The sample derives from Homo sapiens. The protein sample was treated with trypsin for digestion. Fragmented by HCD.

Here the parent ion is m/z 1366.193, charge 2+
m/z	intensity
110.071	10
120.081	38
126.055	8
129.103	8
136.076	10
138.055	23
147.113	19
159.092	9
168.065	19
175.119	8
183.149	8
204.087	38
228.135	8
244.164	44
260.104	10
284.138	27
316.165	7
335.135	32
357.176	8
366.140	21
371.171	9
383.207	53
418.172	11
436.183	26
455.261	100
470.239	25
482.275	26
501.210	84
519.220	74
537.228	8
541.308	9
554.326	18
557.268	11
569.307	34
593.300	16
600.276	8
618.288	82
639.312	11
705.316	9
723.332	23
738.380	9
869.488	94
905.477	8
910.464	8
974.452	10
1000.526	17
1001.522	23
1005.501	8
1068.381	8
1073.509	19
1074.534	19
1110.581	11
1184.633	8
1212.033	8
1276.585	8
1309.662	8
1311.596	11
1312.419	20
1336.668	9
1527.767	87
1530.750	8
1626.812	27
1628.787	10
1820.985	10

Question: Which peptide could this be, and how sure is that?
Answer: [Carbamyl]-SFGTTVSPWVVPMDALMPFAVPNPK
Assignment confidence: 99%

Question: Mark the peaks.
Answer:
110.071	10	unknown
120.081	38	imm(F)
126.055	8	unknown
129.103	8	y1-H2O
136.076	10	unknown
138.055	23	unknown
147.113	19	y1
159.092	9	imm(W)
168.065	19	unknown
175.119	8	unknown
183.149	8	unknown
204.087	38	unknown
228.135	8	unknown
244.164	44	y2
260.104	10	b2-H2O
284.138	27	int. PW
316.165	7	int. PFA
335.135	32	b3
357.176	8	unknown
366.140	21	unknown
371.171	9	int. SPW
383.207	53	int. PWV
418.172	11	b4-H2O
436.183	26	b4
455.261	100	y4
470.239	25	int. VSPW
482.275	26	int. PWVV
501.210	84	unknown
519.220	74	b5-H2O
537.228	8	b5
541.308	9	unknown
554.326	18	y5
557.268	11	unknown
569.307	34	unknown
593.300	16	unknown
600.276	8	unknown
618.288	82	b6-H2O
639.312	11	unknown
705.316	9	b7-H2O
723.332	23	b7
738.380	9	unknown
869.488	94	y8
905.477	8	unknown
910.464	8	unknown
974.452	10	unknown
1000.526	17	y9
1001.522	23	unknown
1005.501	8	unknown
1068.381	8	unknown
1073.509	19	unknown
1074.534	19	unknown
1110.581	11	unknown
1184.633	8	y11
1212.033	8	unknown
1276.585	8	unknown
1309.662	8	unknown
1311.596	11	unknown
1312.419	20	unknown
1336.668	9	unknown
1527.767	87	y14
1530.750	8	unknown
1626.812	27	unknown
1628.787	10	unknown
1820.985	10	unknown